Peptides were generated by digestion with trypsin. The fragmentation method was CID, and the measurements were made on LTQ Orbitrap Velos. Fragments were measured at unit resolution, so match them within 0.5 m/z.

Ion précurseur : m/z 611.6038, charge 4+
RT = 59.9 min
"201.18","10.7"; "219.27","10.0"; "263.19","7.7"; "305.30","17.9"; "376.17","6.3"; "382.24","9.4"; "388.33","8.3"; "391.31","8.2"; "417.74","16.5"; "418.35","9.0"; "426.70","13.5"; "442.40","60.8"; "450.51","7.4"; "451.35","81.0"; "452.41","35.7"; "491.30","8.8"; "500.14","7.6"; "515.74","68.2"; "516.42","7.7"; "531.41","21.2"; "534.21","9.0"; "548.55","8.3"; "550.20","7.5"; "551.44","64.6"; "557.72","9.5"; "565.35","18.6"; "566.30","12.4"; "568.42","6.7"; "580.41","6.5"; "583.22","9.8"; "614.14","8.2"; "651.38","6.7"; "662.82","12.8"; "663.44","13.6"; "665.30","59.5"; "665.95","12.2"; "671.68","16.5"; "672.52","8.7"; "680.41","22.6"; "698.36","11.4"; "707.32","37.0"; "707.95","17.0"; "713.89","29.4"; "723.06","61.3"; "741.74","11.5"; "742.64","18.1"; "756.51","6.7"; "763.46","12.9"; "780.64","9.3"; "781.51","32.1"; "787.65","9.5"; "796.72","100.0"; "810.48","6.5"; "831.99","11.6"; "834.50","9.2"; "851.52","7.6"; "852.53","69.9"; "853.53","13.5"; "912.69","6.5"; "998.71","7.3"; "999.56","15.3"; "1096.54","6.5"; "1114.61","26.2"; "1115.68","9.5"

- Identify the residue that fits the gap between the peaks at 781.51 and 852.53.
  The gap equals 71.02 and corresponds to alanine (A), which has a residue mass of 71.04.

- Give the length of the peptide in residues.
  13 residues in total.

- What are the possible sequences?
  [iTRAQ8plex]-FLDTAFDLDAFK[iTRAQ8plex]K[iTRAQ8plex]
Chance of being right: 99%

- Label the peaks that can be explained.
  451.35 y1, 442.40 y2++, 551.44 y4++, 665.30 y6++, 723.06 y7++, 796.72 y8++, 531.41 y8+++, 831.99 y9++, 565.35 b2, 680.41 b3, 781.51 b4, 852.53 b5, 999.56 b6, 1114.61 b7, 557.72 b7++, 707.32 b10++, 787.65 y8-H2O++, 763.46 b4-H2O, 834.50 b5-H2O, 491.30 b6-H2O++, 1096.54 b7-H2O, 662.82 b9-H2O++, 698.36 b10-H2O++, 853.53 b5 iso1, 1115.68 b7 iso1

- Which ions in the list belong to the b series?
  b2, b3, b4, b5, b6, b7 and b10.

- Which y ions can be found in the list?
  y1, y2, y4, y6, y7, y8 and y9.

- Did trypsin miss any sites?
  It contains 1, located after K12.